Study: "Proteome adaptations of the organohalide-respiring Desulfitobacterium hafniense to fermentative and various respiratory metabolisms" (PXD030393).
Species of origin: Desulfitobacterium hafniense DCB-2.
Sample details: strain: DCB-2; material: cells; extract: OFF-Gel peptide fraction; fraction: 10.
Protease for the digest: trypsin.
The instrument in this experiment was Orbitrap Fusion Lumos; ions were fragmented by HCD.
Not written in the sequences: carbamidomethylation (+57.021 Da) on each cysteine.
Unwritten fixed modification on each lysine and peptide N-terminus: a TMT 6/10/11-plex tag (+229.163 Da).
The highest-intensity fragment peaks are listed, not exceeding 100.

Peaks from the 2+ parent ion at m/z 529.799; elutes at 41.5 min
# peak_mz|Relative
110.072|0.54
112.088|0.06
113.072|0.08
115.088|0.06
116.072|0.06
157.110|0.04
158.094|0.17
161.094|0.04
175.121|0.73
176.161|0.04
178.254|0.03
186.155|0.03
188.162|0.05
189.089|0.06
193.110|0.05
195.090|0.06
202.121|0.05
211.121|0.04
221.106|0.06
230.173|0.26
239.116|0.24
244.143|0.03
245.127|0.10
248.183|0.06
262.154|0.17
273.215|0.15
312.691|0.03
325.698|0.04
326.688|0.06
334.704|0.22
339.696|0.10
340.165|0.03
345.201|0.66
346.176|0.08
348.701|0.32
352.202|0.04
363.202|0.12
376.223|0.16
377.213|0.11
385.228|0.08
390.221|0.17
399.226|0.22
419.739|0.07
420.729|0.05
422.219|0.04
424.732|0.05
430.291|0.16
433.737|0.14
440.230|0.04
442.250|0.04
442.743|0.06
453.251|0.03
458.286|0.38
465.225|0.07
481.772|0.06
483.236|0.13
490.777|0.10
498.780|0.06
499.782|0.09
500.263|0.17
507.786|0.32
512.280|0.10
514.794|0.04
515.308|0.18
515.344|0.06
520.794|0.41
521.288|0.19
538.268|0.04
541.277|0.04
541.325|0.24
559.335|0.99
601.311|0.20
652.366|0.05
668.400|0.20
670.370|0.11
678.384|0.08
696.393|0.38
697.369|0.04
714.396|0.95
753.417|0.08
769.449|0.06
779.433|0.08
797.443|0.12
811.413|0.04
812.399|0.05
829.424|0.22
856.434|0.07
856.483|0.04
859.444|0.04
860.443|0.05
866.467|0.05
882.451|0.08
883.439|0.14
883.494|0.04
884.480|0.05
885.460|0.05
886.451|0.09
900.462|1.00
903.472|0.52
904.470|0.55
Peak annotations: 110.07 = imm H; 112.09 = imm R-NH3; 157.11 = y1-H2O; 158.09 = y1-NH3; 161.09 = internal TS-CO; 175.12 = y1; 189.09 = internal TS; 211.12 = internal TH-CO; 221.11 = internal TH-H2O; 230.17 = intact tag; 239.12 = internal TH; 244.14 = y2-H2O; 245.13 = y2-NH3; 262.15 = y2; 339.70 = b4-H2O^2+; 340.17 = internal THT; 345.20 = b1; 346.18 = y3-NH3; 348.70 = b4^2+; 352.20 = internal LTH; 363.20 = y3; 390.22 = b5-H2O^2+; 399.23 = b5^2+; 430.29 = a2; 433.74 = b6-H2O^2+; 442.74 = b6^2+; 453.25 = internal LTHT; 458.29 = b2; 483.24 = y4-NH3; 500.26 = y4; 520.79 = precursor-H2O^2+; 521.29 = precursor-NH3^2+; 541.33 = b3-H2O; 559.34 = b3; 601.31 = y5; 668.40 = a4; 678.38 = b4-H2O; 696.39 = b4; 697.37 = y6-NH3; 714.40 = y6; 769.45 = a5; 779.43 = b5-H2O; 797.44 = b5; 856.48 = a6; 866.47 = b6-H2O; 884.48 = b6
Call: DLTHTSR
Confidence: 99%
Mods: only the fixed ones | Explained intensity: 61% | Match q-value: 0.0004 | From protein: Carbon monoxide dehydrogenase (Dhaf_2798, B8FXA3) | Protein's organism: Desulfitobacterium hafniense | Measured neutral mass: 1057.583 Da | Residues whose order the peaks leave open: none